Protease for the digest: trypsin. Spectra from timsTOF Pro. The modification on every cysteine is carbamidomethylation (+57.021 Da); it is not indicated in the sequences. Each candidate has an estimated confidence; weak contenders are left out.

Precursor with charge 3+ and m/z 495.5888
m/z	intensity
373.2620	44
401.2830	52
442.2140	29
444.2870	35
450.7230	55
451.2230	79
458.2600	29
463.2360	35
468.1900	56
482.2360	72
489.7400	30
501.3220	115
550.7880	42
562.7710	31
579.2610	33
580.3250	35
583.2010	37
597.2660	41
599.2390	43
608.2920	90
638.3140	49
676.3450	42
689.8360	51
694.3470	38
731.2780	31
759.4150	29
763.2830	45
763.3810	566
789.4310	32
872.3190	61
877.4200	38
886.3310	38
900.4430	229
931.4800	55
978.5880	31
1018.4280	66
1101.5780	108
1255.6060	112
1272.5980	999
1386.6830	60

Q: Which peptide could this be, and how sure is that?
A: VIGDSLHSCDLLR
ID confidence: almost certain, 99%

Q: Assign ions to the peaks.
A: 1272.60 -> y_11, 763.38 -> y_6, 900.44 -> y_7, 608.29 -> y_10^2, 450.72 -> y_7^2, 401.28 -> y_3, 676.35 -> y_5, 550.79 -> y_9^2, 442.21 -> y_7-17^2

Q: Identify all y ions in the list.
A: y3, y5, y6, y7, y9, y10 and y11.

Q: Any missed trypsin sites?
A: None.

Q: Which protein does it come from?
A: DNA mismatch repair protein MutS (mutS, A5FJ63), residues 395 to 407.